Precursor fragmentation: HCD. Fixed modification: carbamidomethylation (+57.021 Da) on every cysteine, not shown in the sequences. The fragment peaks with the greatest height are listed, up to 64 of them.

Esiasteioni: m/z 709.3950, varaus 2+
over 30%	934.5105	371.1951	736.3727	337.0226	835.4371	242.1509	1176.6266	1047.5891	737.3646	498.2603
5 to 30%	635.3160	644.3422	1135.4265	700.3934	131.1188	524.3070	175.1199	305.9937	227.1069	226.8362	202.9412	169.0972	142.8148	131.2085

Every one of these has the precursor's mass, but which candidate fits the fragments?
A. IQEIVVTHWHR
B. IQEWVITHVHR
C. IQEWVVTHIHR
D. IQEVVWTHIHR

A, IQEIVVTHWHR.

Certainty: almost certain
Peak identities: y1 +R (175.12) | y3 +WH (498.26) | y4 +H (635.32) | y5 +T (736.37) | y6 +V (835.44) | y7 +V (934.51) | y8 +I (1047.59) | y9 +E (1176.63) | b2 +IQ (242.15) | b3 +E (371.20) | y10-NH3²⁺ (644.34) | parent-H2O²⁺ (700.39)